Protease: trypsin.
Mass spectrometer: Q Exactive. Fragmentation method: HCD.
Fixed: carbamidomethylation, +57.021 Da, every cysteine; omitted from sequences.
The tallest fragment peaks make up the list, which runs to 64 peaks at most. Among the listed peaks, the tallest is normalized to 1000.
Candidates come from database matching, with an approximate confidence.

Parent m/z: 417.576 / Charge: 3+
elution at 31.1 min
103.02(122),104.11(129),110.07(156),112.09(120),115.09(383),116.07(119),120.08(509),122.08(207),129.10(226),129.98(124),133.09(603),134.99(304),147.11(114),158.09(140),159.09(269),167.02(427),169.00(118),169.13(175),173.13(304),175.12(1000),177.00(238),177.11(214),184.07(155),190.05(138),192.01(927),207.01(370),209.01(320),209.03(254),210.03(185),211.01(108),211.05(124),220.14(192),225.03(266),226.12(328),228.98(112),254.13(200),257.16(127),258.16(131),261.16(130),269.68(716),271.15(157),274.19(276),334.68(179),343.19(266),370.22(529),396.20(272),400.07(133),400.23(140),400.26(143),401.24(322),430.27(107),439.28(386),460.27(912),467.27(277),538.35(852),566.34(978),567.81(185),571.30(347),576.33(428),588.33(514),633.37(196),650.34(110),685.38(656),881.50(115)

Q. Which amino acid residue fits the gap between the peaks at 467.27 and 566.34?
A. For a gap of 99.07, the match is valine (V), with residue mass 99.07.

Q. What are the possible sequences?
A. VNRPVPQWVR
Confidence: 0.99

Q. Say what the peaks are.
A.
y1	175.12
b5	566.34
y3	460.27
a5	538.35
y5	685.38
b3	370.22
y4	588.33
y9(2+)	576.33
a4	439.28
y4-NH3	571.30
b4	467.27
y2	274.19
W immonium	159.09
y5(2+)	343.19
y9-NH3(2+)	567.81
y5-NH3(2+)	334.68
y1-NH3	158.09
y2-NH3	257.16
R-NH3 immonium	112.09
y7	881.50

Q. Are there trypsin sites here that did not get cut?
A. Zero missed sites.